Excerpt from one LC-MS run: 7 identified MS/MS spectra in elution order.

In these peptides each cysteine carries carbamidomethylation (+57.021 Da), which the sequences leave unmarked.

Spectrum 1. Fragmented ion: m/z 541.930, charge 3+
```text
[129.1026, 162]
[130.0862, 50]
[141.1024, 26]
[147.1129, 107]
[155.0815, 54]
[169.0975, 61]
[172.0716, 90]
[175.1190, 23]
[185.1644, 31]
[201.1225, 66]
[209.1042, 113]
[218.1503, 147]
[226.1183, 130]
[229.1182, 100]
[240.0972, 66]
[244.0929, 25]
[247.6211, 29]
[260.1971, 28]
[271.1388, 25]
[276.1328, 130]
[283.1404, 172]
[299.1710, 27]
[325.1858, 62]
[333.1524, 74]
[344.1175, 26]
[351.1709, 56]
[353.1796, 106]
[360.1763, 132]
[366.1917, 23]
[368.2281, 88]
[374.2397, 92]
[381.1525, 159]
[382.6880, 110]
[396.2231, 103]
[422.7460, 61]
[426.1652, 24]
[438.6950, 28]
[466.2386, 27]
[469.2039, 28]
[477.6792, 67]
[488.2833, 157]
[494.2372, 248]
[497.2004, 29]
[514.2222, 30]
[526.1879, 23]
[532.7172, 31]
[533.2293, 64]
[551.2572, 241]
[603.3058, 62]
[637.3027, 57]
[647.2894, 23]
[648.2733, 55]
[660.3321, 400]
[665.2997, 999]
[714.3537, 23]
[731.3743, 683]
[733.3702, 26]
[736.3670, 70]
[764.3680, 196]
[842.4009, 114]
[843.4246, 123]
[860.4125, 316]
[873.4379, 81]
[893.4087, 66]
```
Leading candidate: HAGDLGNVEAGDNGVAK
Certainty: 99%
Other candidates: none
PTMs: none | Species: Psylliodes chrysocephalus
Matched peaks:
```text
[129.1026, 162] y(1)-H2O
[130.0862, 50] y(1)-NH3
[141.1024, 26] ?
[147.1129, 107] y(1)
[155.0815, 54] ?
[169.0975, 61] ?
[172.0716, 90] int. GN
[175.1190, 23] ?
[185.1644, 31] ?
[201.1225, 66] y(2)-NH3
[209.1042, 113] b(2)
[218.1503, 147] y(2)
[226.1183, 130] ?
[229.1182, 100] int. DL
[240.0972, 66] ?
[244.0929, 25] int. AGD
[247.6211, 29] b(5)(2+)
[260.1971, 28] ?
[271.1388, 25] int. GNV
[276.1328, 130] b(6)(2+)
[283.1404, 172] ?
[299.1710, 27] ?
[325.1858, 62] ?
[333.1524, 74] b(7)(2+)
[344.1175, 26] int. GDNG
[351.1709, 56] ?
[353.1796, 106] ?
[360.1763, 132] ?
[366.1917, 23] y(8)(2+)
[368.2281, 88] ?
[374.2397, 92] y(4)
[381.1525, 159] b(4)
[382.6880, 110] b(8)(2+)
[396.2231, 103] ?
[422.7460, 61] ?
[426.1652, 24] ?
[438.6950, 28] b(9)-NH3(2+)
[466.2386, 27] a(5)
[469.2039, 28] ?
[477.6792, 67] ?
[488.2833, 157] y(5)
[494.2372, 248] b(5)
[497.2004, 29] ?
[514.2222, 30] ?
[526.1879, 23] ?
[532.7172, 31] ?
[533.2293, 64] ?
[551.2572, 241] b(6)
[603.3058, 62] y(6)
[637.3027, 57] a(7)
[647.2894, 23] b(7)-H2O
[648.2733, 55] b(7)-NH3
[660.3321, 400] y(7)
[665.2997, 999] b(7)
[714.3537, 23] ?
[731.3743, 683] y(8)
[733.3702, 26] ?
[736.3670, 70] ?
[764.3680, 196] b(8)
[842.4009, 114] y(9)-H2O
[843.4246, 123] ?
[860.4125, 316] y(9)
[873.4379, 81] ?
[893.4087, 66] b(9)
```

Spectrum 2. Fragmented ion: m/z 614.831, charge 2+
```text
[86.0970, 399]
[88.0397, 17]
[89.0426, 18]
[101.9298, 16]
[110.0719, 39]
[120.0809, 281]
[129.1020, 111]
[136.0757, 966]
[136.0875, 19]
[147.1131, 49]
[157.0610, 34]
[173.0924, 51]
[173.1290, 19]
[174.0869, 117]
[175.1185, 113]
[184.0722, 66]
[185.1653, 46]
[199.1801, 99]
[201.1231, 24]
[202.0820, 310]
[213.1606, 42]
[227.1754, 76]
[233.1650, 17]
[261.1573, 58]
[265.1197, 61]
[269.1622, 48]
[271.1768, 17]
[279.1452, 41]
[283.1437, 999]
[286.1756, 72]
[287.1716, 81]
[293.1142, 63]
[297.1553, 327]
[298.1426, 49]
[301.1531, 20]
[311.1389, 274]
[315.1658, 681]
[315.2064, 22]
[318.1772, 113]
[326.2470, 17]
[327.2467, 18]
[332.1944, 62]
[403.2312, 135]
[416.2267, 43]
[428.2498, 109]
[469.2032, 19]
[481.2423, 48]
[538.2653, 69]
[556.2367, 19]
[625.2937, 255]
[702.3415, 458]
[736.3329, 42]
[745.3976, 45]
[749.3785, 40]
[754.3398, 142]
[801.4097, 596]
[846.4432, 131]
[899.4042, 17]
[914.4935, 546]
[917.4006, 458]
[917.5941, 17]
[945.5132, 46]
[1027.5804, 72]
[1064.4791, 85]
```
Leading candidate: NSIIVSPDAGGAK
Certainty: 99%
Other candidates: none
PTMs: none | Species: Psylliodes chrysocephalus
Matched peaks:
```text
[86.0970, 399] L/I immonium
[88.0397, 17] D immonium
[89.0426, 18] ?
[101.9298, 16] ?
[110.0719, 39] ?
[120.0809, 281] ?
[129.1020, 111] y(1)-H2O
[136.0757, 966] ?
[136.0875, 19] ?
[147.1131, 49] y(1)
[157.0610, 34] ?
[173.0924, 51] ?
[173.1290, 19] ?
[174.0869, 117] a(2)
[175.1185, 113] ?
[184.0722, 66] b(2)-H2O
[185.1653, 46] int. IV-CO
[199.1801, 99] int. II-CO
[201.1231, 24] y(2)-NH3
[202.0820, 310] b(2)
[213.1606, 42] int. IV
[227.1754, 76] int. II
[233.1650, 17] ?
[261.1573, 58] ?
[265.1197, 61] ?
[269.1622, 48] ?
[271.1768, 17] ?
[279.1452, 41] ?
[283.1437, 999] ?
[286.1756, 72] ?
[287.1716, 81] a(3)
[293.1142, 63] ?
[297.1553, 327] b(3)-H2O
[298.1426, 49] b(3)-NH3
[301.1531, 20] ?
[311.1389, 274] ?
[315.1658, 681] b(3)
[315.2064, 22] ?
[318.1772, 113] ?
[326.2470, 17] ?
[327.2467, 18] ?
[332.1944, 62] y(4)
[403.2312, 135] y(5)
[416.2267, 43] ?
[428.2498, 109] b(4)
[469.2032, 19] int. PDAGGA
[481.2423, 48] ?
[538.2653, 69] ?
[556.2367, 19] ?
[625.2937, 255] ?
[702.3415, 458] y(8)
[736.3329, 42] ?
[745.3976, 45] ?
[749.3785, 40] ?
[754.3398, 142] ?
[801.4097, 596] y(9)
[846.4432, 131] ?
[899.4042, 17] ?
[914.4935, 546] y(10)
[917.4006, 458] ?
[917.5941, 17] ?
[945.5132, 46] ?
[1027.5804, 72] y(11)
[1064.4791, 85] ?
```

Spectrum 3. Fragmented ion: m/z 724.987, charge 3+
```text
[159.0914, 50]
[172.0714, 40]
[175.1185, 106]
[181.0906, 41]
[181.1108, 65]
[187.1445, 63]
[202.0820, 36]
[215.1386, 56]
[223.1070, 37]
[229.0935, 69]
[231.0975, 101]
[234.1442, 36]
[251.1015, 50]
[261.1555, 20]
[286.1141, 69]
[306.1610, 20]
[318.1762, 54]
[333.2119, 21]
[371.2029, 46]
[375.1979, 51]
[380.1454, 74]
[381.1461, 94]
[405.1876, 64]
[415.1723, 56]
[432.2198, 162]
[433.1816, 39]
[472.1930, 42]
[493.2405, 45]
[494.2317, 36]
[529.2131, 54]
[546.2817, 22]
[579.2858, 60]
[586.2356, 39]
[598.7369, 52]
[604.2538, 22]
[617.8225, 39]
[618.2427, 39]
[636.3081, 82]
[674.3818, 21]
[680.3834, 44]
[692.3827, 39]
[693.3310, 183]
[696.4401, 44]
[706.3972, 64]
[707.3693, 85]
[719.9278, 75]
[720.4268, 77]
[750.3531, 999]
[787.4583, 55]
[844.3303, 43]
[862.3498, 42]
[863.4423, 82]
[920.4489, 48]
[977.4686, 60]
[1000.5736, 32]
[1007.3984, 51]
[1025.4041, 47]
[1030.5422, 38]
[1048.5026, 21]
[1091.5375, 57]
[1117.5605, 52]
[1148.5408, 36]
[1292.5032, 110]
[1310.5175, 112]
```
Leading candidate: GGGGGFGGGGGSGYGGGGGIGGGFGGGGGK
Certainty: 99%
Other candidates: none
PTMs: none | Species: Psylliodes chrysocephalus
Matched peaks:
```text
[159.0914, 50] ?
[172.0714, 40] b(3)
[175.1185, 106] ?
[181.0906, 41] ?
[181.1108, 65] ?
[187.1445, 63] ?
[202.0820, 36] int. GGS
[215.1386, 56] ?
[223.1070, 37] ?
[229.0935, 69] b(4)
[231.0975, 101] ?
[234.1442, 36] ?
[251.1015, 50] ?
[261.1555, 20] y(3)
[286.1141, 69] b(5)
[306.1610, 20] ?
[318.1762, 54] y(4)
[333.2119, 21] ?
[371.2029, 46] ?
[375.1979, 51] y(5)
[380.1454, 74] ?
[381.1461, 94] ?
[405.1876, 64] a(6)
[415.1723, 56] b(6)-H2O
[432.2198, 162] y(6)
[433.1816, 39] b(6)
[472.1930, 42] b(7)-H2O
[493.2405, 45] ?
[494.2317, 36] ?
[529.2131, 54] b(8)-H2O
[546.2817, 22] ?
[579.2858, 60] y(7)
[586.2356, 39] b(9)-H2O
[598.7369, 52] ?
[604.2538, 22] ?
[617.8225, 39] ?
[618.2427, 39] ?
[636.3081, 82] y(8)
[674.3818, 21] ?
[680.3834, 44] ?
[692.3827, 39] ?
[693.3310, 183] y(9)
[696.4401, 44] ?
[706.3972, 64] ?
[707.3693, 85] ?
[719.9278, 75] ?
[720.4268, 77] ?
[750.3531, 999] y(10)
[787.4583, 55] ?
[844.3303, 43] b(13)-H2O
[862.3498, 42] b(13)
[863.4423, 82] y(11)
[920.4489, 48] y(12)
[977.4686, 60] y(13)
[1000.5736, 32] ?
[1007.3984, 51] b(14)-H2O
[1025.4041, 47] b(14)
[1030.5422, 38] ?
[1048.5026, 21] ?
[1091.5375, 57] ?
[1117.5605, 52] ?
[1148.5408, 36] y(16)
[1292.5032, 110] b(19)-H2O
[1310.5175, 112] b(19)
```

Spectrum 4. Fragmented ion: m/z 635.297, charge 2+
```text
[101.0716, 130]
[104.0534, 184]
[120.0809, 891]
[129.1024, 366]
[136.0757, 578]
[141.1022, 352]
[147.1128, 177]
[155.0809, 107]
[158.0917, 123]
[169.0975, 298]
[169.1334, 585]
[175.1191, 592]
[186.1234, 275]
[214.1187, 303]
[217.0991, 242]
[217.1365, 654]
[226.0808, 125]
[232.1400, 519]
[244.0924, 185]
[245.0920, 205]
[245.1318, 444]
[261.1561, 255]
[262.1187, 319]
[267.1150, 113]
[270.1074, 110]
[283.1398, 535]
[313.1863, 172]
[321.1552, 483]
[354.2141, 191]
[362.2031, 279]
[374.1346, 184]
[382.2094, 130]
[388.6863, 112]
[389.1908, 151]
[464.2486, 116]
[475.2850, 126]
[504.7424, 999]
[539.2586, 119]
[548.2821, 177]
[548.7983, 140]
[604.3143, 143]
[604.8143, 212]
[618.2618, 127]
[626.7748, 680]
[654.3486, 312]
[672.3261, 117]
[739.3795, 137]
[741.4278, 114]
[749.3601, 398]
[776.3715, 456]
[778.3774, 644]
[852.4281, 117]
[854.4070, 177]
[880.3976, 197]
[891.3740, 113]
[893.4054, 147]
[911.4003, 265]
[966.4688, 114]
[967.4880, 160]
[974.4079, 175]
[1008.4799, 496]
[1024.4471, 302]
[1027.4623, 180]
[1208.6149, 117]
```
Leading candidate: FNPGDGAFYGPK
Certainty: 90%
Other candidates: none
PTMs: none | Species: Psylliodes chrysocephalus
Matched peaks:
```text
[101.0716, 130] ?
[104.0534, 184] ?
[120.0809, 891] F immonium
[129.1024, 366] y(1)-H2O
[136.0757, 578] Y immonium
[141.1022, 352] ?
[147.1128, 177] y(1)
[155.0809, 107] ?
[158.0917, 123] ?
[169.0975, 298] ?
[169.1334, 585] ?
[175.1191, 592] ?
[186.1234, 275] ?
[214.1187, 303] ?
[217.0991, 242] ?
[217.1365, 654] ?
[226.0808, 125] ?
[232.1400, 519] ?
[244.0924, 185] int. DGA
[245.0920, 205] b(2)-NH3
[245.1318, 444] ?
[261.1561, 255] ?
[262.1187, 319] b(2)
[267.1150, 113] ?
[270.1074, 110] int. PGD
[283.1398, 535] ?
[313.1863, 172] ?
[321.1552, 483] ?
[354.2141, 191] ?
[362.2031, 279] ?
[374.1346, 184] ?
[382.2094, 130] ?
[388.6863, 112] ?
[389.1908, 151] ?
[464.2486, 116] y(4)
[475.2850, 126] ?
[504.7424, 999] y(10)(2+)
[539.2586, 119] ?
[548.2821, 177] ?
[548.7983, 140] ?
[604.3143, 143] ?
[604.8143, 212] ?
[618.2618, 127] ?
[626.7748, 680] ?
[654.3486, 312] ?
[672.3261, 117] ?
[739.3795, 137] y(7)
[741.4278, 114] ?
[749.3601, 398] ?
[776.3715, 456] ?
[778.3774, 644] ?
[852.4281, 117] ?
[854.4070, 177] y(8)
[880.3976, 197] ?
[891.3740, 113] ?
[893.4054, 147] ?
[911.4003, 265] ?
[966.4688, 114] ?
[967.4880, 160] ?
[974.4079, 175] ?
[1008.4799, 496] y(10)
[1024.4471, 302] ?
[1027.4623, 180] ?
[1208.6149, 117] ?
```

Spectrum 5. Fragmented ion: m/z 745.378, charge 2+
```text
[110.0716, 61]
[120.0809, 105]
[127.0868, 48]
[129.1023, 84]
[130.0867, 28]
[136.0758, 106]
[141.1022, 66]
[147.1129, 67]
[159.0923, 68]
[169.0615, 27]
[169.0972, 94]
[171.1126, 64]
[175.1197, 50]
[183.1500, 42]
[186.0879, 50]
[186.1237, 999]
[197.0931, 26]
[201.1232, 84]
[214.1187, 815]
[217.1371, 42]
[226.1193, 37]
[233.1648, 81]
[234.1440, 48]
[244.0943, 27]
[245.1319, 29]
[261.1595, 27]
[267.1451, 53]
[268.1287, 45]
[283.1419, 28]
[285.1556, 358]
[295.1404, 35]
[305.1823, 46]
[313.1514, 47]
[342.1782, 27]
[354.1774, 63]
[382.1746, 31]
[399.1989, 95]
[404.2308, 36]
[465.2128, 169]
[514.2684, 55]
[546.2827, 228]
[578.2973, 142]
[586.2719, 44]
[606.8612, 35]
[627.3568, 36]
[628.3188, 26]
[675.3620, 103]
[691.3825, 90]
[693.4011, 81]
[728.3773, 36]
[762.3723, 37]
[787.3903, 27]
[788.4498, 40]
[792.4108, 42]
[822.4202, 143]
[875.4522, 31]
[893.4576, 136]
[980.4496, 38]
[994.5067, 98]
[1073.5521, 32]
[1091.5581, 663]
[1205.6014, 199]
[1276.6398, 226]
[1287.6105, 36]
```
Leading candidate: NVANPTAMLLCASK
Certainty: 99%
Other candidates: none
PTMs: only the fixed ones | Species: Psylliodes chrysocephalus
Matched peaks:
```text
[110.0716, 61] ?
[120.0809, 105] ?
[127.0868, 48] ?
[129.1023, 84] y(1)-H2O
[130.0867, 28] y(1)-NH3
[136.0758, 106] ?
[141.1022, 66] ?
[147.1129, 67] y(1)
[159.0923, 68] ?
[169.0615, 27] ?
[169.0972, 94] ?
[171.1126, 64] int. VA
[175.1197, 50] ?
[183.1500, 42] ?
[186.0879, 50] int. AN
[186.1237, 999] a(2)
[197.0931, 26] b(2)-NH3
[201.1232, 84] ?
[214.1187, 815] b(2)
[217.1371, 42] int. ML-CO
[226.1193, 37] ?
[233.1648, 81] ?
[234.1440, 48] y(2)
[244.0943, 27] ?
[245.1319, 29] int. ML
[261.1595, 27] ?
[267.1451, 53] b(3)-H2O
[268.1287, 45] b(3)-NH3
[283.1419, 28] int. ANP
[285.1556, 358] b(3)
[295.1404, 35] int. NPT-H2O
[305.1823, 46] y(3)
[313.1514, 47] int. NPT
[342.1782, 27] ?
[354.1774, 63] ?
[382.1746, 31] b(4)-NH3
[399.1989, 95] b(4)
[404.2308, 36] ?
[465.2128, 169] y(4)
[514.2684, 55] int. PTAML
[546.2827, 228] y(10)(2+)
[578.2973, 142] y(5)
[586.2719, 44] ?
[606.8612, 35] ?
[627.3568, 36] int. PTAMLL
[628.3188, 26] ?
[675.3620, 103] ?
[691.3825, 90] y(6)
[693.4011, 81] ?
[728.3773, 36] ?
[762.3723, 37] ?
[787.3903, 27] ?
[788.4498, 40] ?
[792.4108, 42] ?
[822.4202, 143] y(7)
[875.4522, 31] y(8)-H2O
[893.4576, 136] y(8)
[980.4496, 38] ?
[994.5067, 98] y(9)
[1073.5521, 32] y(10)-H2O
[1091.5581, 663] y(10)
[1205.6014, 199] y(11)
[1276.6398, 226] y(12)
[1287.6105, 36] ?
```

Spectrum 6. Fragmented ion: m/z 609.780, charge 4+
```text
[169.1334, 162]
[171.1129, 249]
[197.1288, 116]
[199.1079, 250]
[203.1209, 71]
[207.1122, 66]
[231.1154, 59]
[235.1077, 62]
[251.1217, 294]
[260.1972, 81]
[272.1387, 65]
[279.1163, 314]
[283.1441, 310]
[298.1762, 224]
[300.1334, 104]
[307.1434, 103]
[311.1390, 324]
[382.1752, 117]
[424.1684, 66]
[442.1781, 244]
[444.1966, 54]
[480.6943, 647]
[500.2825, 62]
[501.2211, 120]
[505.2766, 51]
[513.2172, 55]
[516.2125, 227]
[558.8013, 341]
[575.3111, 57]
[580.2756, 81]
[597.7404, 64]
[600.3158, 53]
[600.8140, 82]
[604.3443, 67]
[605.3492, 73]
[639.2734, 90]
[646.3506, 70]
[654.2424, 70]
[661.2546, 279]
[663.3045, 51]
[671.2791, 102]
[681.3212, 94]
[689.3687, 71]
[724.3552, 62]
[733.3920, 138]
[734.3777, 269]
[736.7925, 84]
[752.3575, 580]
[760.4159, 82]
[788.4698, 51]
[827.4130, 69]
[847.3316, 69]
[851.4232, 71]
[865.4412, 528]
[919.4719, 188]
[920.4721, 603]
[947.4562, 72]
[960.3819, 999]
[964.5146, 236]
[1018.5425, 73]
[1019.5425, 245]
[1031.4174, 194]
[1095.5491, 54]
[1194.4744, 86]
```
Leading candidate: IAEHETALVMFYAP(ox)WCGHCK
Certainty: 85%
Other candidates: IAEHETALVMFYAPW(ox)CGHCK - 10%
The site of the modification is ambiguous.
PTMs: oxidation on P14 | Species: Psylliodes chrysocephalus
Matched peaks for the first candidate:
```text
[169.1334, 162] ?
[171.1129, 249] ?
[197.1288, 116] ?
[199.1079, 250] ?
[203.1209, 71] int. VM-CO
[207.1122, 66] int. YA-CO
[231.1154, 59] int. VM
[235.1077, 62] int. YA
[251.1217, 294] int. MF-CO
[260.1972, 81] ?
[272.1387, 65] int. P(ox)W-CO
[279.1163, 314] int. MF
[283.1441, 310] int. FY-CO
[298.1762, 224] ?
[300.1334, 104] int. P(ox)W
[307.1434, 103] y(2)
[311.1390, 324] int. FY
[382.1752, 117] int. FYA
[424.1684, 66] y(6)(2+)
[442.1781, 244] int. MFY
[444.1966, 54] y(3)
[480.6943, 647] y(7)(2+)
[500.2825, 62] ?
[501.2211, 120] y(4)
[505.2766, 51] ?
[513.2172, 55] int. MFYA
[516.2125, 227] y(8)(2+)
[558.8013, 341] ?
[575.3111, 57] ?
[580.2756, 81] b(5)
[597.7404, 64] y(9)(2+)
[600.3158, 53] ?
[600.8140, 82] ?
[604.3443, 67] ?
[605.3492, 73] ?
[639.2734, 90] ?
[646.3506, 70] ?
[654.2424, 70] int. P(ox)WCGH
[661.2546, 279] y(5)
[663.3045, 51] b(6)-H2O
[671.2791, 102] y(10)(2+)
[681.3212, 94] b(6)
[689.3687, 71] ?
[724.3552, 62] ?
[733.3920, 138] ?
[734.3777, 269] ?
[736.7925, 84] y(11)(2+)
[752.3575, 580] b(7)
[760.4159, 82] ?
[788.4698, 51] ?
[827.4130, 69] ?
[847.3316, 69] y(6)
[851.4232, 71] ?
[865.4412, 528] b(8)
[919.4719, 188] ?
[920.4721, 603] ?
[947.4562, 72] ?
[960.3819, 999] y(7)
[964.5146, 236] b(9)
[1018.5425, 73] ?
[1019.5425, 245] ?
[1031.4174, 194] y(8)
[1095.5491, 54] b(10)
[1194.4744, 86] y(9)
```
Probable second peptide in the scan: TPVWEVNMIK (2+), giving b(2) 199.1079, y(2) 260.1972, b(3) 298.1762, y(4) 505.2766, y(5) 604.3443, y(6) 733.3920, y(7) 919.4719, y(8) 1018.5425

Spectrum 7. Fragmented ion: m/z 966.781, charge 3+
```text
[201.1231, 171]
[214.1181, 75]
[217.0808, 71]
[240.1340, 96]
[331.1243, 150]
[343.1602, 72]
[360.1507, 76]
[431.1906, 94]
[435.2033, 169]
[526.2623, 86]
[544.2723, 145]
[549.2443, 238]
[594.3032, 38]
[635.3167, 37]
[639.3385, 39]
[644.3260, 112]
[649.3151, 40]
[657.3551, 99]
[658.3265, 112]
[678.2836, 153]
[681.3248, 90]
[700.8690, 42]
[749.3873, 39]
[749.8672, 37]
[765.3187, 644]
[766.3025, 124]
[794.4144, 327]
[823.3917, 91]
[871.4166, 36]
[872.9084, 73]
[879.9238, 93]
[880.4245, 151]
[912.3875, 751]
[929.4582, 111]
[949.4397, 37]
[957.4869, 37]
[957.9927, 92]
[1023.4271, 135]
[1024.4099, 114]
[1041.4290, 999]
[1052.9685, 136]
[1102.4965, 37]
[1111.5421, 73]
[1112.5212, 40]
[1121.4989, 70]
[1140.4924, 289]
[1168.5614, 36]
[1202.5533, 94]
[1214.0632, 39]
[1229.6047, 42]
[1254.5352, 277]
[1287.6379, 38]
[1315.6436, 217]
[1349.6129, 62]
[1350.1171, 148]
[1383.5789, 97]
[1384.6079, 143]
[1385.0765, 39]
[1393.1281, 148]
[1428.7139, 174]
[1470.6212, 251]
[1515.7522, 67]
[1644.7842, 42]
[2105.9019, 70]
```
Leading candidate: ISGSQAIHPGYGFLSENVEFSENCQK
Certainty: 99%
Other candidates: none
PTMs: only the fixed ones | Species: Psylliodes chrysocephalus
Matched peaks:
```text
[201.1231, 171] b(2)
[214.1181, 75] int. NV
[217.0808, 71] int. SE
[240.1340, 96] b(3)-H2O
[331.1243, 150] int. SEN
[343.1602, 72] int. ENV
[360.1507, 76] int. SGSQ
[431.1906, 94] ?
[435.2033, 169] y(3)
[526.2623, 86] b(6)-H2O
[544.2723, 145] b(6)
[549.2443, 238] y(4)
[594.3032, 38] ?
[635.3167, 37] int. PGYGFL
[639.3385, 39] b(7)-H2O
[644.3260, 112] ?
[649.3151, 40] b(13)-H2O(2+)
[657.3551, 99] b(7)
[658.3265, 112] b(13)(2+)
[678.2836, 153] y(5)
[681.3248, 90] ?
[700.8690, 42] ?
[749.3873, 39] b(15)-H2O(2+)
[749.8672, 37] b(15)-NH3(2+)
[765.3187, 644] y(6)
[766.3025, 124] ?
[794.4144, 327] b(8)
[823.3917, 91] ?
[871.4166, 36] b(17)-NH3(2+)
[872.9084, 73] ?
[879.9238, 93] b(17)(2+)
[880.4245, 151] b(17)(2+) iso1
[912.3875, 751] y(7)
[929.4582, 111] b(18)(2+)
[949.4397, 37] ?
[957.4869, 37] ?
[957.9927, 92] ?
[1023.4271, 135] y(8)-H2O
[1024.4099, 114] y(8)-NH3
[1041.4290, 999] y(8)
[1052.9685, 136] y(18)(2+)
[1102.4965, 37] ?
[1111.5421, 73] b(11)
[1112.5212, 40] ?
[1121.4989, 70] y(19)(2+)
[1140.4924, 289] y(9)
[1168.5614, 36] b(12)
[1202.5533, 94] ?
[1214.0632, 39] ?
[1229.6047, 42] ?
[1254.5352, 277] y(10)
[1287.6379, 38] a(13)
[1315.6436, 217] b(13)
[1349.6129, 62] y(24)(2+)
[1350.1171, 148] y(24)(2+) iso1
[1383.5789, 97] y(11)
[1384.6079, 143] y(25)-NH3(2+)
[1385.0765, 39] ?
[1393.1281, 148] y(25)(2+)
[1428.7139, 174] b(14)
[1470.6212, 251] y(12)
[1515.7522, 67] b(15)
[1644.7842, 42] b(16)
[2105.9019, 70] ?
```

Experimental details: The sample is from Psylliodes chrysocephalus. The sample: material: whole body, adult females (pool of 4). Enzyme used for proteolysis: trypsin. Acquisition: HCD on Q Exactive.